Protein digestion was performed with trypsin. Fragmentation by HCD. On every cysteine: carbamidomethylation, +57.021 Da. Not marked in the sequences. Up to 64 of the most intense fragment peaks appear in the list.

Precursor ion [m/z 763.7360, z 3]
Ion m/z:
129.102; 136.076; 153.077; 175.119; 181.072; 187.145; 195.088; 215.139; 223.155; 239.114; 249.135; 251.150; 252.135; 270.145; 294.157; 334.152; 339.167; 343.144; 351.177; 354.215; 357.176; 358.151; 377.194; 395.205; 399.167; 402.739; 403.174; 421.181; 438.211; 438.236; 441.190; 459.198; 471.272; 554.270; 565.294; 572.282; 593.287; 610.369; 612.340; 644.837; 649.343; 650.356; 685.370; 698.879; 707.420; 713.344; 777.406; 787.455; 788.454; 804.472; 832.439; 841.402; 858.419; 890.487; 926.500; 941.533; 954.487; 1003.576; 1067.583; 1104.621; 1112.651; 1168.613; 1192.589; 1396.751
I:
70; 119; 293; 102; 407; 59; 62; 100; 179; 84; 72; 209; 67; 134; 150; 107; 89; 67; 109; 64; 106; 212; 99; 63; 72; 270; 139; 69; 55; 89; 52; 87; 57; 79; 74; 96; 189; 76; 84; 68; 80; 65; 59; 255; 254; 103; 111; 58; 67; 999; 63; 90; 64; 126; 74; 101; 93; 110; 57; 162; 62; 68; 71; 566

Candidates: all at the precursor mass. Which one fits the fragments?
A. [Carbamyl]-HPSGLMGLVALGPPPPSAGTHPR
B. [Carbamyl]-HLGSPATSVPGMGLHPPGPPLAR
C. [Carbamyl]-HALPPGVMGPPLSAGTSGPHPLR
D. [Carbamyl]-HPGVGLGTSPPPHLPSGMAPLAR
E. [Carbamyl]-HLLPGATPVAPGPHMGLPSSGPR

Answer: B ([Carbamyl]-HLGSPATSVPGMGLHPPGPPLAR).

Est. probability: 99%
Peak labels: 153.08: a1, 175.12: y1, 181.07: b1, 223.16: LH-CO internal, 251.15: LH internal, 252.14: PPG internal, 270.15: PAT internal, 294.16: b2, 343.14: PGMG internal, 351.18: b3, 354.22: y7++, 357.18: SPAT internal, 402.74: y8++, 438.21: b4, 471.27: y9++, 593.29: PGMGLH internal, 610.37: y6, 650.36: y13++, 698.88: y14++, 707.42: y7, 787.46: y8-NH3, 804.47: y8, 926.50: y19++, 941.53: y9, 1396.75: y14